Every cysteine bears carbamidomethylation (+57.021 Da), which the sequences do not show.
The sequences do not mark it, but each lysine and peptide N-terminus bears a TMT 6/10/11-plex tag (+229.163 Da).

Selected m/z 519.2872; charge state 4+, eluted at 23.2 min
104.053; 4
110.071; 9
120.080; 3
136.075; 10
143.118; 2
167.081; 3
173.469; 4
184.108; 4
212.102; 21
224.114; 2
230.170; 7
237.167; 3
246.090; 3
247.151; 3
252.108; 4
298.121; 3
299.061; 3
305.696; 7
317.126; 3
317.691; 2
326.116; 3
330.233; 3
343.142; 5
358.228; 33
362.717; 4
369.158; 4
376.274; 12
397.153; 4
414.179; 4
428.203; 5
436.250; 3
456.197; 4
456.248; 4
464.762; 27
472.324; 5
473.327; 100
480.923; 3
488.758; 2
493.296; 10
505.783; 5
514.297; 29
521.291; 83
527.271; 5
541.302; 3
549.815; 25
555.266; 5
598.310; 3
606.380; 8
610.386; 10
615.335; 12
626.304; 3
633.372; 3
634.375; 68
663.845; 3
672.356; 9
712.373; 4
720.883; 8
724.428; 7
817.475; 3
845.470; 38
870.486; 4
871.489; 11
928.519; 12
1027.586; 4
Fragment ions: 104.053 (immonium M) | 110.071 (immonium H) | 120.080 (immonium F) | 136.075 (immonium Y) | 184.108 (internal-PN-CO) | 212.102 (internal-PN) | 224.114 (internal-NH-CO) | 230.170 (tag ion) | 237.167 (y2^2) | 246.090 (internal-NM) | 252.108 (internal-NH) | 305.696 (y3^2) | 317.126 (internal-NMA) | 330.233 (a1) | 343.142 (internal-PNM) | 358.228 (b1) | 362.717 (y4^2) | 376.274 (y1) | 414.179 (internal-PNMA) | 436.250 (y5^2) | 456.197 (internal-GFNH) | 456.248 (y6-NH3^2) | 464.762 (y6^2) | 473.327 (y2) | 480.923 (y11^3) | 493.296 (a2) | 505.783 (y7-NH3^2) | 514.297 (y7^2) | 521.291 (b2) | 541.302 (y8-NH3^2) | 549.815 (y8^2) | 606.380 (a3) | 610.386 (y3) | 615.335 (y9^2) | 634.375 (b3) | 663.845 (y10-NH3^2) | 672.356 (y10^2) | 712.373 (y11-NH3^2) | 720.883 (y11^2) | 724.428 (y4) | 817.475 (a5) | 845.470 (b5) | 871.489 (y5) | 928.519 (y6) | 1027.586 (y7)
Potential peptides:
1) QYLPNMAVGFNHPK [99%]
Mods: only the fixed ones | Molecular formula: C90[13C]8H150N22[15N]2O23S | Precursor error: -1.9 ppm | Bond coverage: 13 of 13 | Protein match: Spermidine synthase-like protein (CTHT_0062570, G0SE62) | Observed mass: 2073.120 Da

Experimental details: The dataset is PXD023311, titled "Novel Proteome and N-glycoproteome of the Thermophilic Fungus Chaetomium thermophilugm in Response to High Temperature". Sampled organism(s): Thermochaetoides thermophila. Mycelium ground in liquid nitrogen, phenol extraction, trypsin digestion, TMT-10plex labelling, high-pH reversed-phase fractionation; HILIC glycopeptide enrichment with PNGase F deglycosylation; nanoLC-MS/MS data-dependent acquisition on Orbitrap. Sample details: strain: CGMCC 3.17990; material: mycelium; medium: CCM medium; time: 3 days growth; temperature: 30, 50 and 55 °C mixed in one TMT set; fraction: 8. Enzyme: trypsin. Spectra were recorded on Q Exactive Plus using HCD fragmentation.